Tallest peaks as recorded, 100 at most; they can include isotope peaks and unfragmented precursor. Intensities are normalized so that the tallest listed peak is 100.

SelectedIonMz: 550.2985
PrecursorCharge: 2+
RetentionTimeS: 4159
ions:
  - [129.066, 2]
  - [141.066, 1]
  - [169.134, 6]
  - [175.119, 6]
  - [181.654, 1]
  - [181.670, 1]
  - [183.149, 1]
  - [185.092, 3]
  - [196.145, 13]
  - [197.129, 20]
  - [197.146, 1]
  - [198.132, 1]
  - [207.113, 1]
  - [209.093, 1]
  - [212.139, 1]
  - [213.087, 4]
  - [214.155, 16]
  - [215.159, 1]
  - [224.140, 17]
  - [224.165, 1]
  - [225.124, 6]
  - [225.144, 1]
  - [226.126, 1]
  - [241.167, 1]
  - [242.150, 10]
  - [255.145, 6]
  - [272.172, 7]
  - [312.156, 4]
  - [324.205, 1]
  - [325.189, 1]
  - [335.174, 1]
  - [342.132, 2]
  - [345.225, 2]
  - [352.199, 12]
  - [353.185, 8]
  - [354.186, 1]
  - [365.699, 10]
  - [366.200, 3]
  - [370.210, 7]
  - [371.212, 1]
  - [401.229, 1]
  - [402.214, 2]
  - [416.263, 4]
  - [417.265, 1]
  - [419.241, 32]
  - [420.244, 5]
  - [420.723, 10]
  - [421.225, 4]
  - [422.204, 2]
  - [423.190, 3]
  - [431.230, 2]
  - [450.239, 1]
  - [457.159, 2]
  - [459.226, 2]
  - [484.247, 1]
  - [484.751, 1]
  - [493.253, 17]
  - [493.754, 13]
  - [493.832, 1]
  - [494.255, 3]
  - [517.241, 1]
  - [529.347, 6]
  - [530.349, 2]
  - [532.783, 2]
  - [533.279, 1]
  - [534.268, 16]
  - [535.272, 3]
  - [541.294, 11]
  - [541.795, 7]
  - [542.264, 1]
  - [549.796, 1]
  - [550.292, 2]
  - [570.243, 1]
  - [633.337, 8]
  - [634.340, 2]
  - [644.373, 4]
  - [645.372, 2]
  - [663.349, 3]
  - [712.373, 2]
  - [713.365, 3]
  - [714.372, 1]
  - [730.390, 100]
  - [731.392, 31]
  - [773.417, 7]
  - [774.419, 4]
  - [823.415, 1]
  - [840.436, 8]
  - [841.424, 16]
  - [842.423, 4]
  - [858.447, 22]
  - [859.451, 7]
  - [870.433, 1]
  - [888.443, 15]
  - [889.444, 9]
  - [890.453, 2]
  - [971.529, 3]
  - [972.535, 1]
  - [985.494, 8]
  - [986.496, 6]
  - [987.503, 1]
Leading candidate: QLQPVDFPR
Estimated probability: 0.99
Modified residues: none | Theoretical neutral mass: 1098.5822 Da | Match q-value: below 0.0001 | Order taken from the database: none
Interpreted peaks: {"730.390": "y6", "419.241": "y3", "731.392": "y6 iso1", "858.447": "y7", "197.129": "internal PV", "224.140": "b2-H2O", "214.155": "a2", "841.424": "y7-NH3", "534.268": "y4", "352.199": "b3-H2O", "541.294": "prec-H2O++", "365.699": "y6++", "242.150": "b2", "420.723": "y7-H2O++", "353.185": "b3-NH3", "633.337": "y5", "840.436": "y7-H2O", "370.210": "b3", "859.451": "y7 iso1", "272.172": "y2", "541.795": "prec-H2O++ iso1", "225.124": "b2-NH3", "175.119": "y1", "255.145": "y2-NH3", "169.134": "internal PV-CO", "420.244": "y3 iso1", "842.423": "y7-NH3 iso1", "312.156": "internal PVD", "421.225": "y7-H2O++ iso1", "366.200": "y6++ iso1", "535.272": "y4 iso1", "663.349": "b6-H2O", "971.529": "y8", "713.365": "y6-NH3", "634.340": "y5 iso1", "459.226": "internal PVDF", "712.373": "y6-H2O", "402.214": "y3-NH3", "354.186": "b3-NH3 iso1", "215.159": "a2 iso1", "198.132": "internal PV iso1", "325.189": "internal QPV", "401.229": "y3-H2O", "450.239": "b4-NH3", "225.144": "b2-H2O iso1", "371.212": "b3 iso1", "714.372": "y6-NH3 iso1", "972.535": "y8 iso1", "517.241": "y4-NH3", "226.126": "b2-NH3 iso1"}
Probably mixed in: IPDEDLAGLR, charge 2, m/z 549.79; its peaks: y3 345.225, y4 416.263, y5 529.347, b5 570.243, y6 644.373, y7 773.417, y8 888.443, y9 985.494

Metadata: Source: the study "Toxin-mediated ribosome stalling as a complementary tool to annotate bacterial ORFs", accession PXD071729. The specimen is from Mycobacterium tuberculosis H37Rv. Peptides were produced with trypsin as the protease. Mass spectrometer: Orbitrap Eclipse.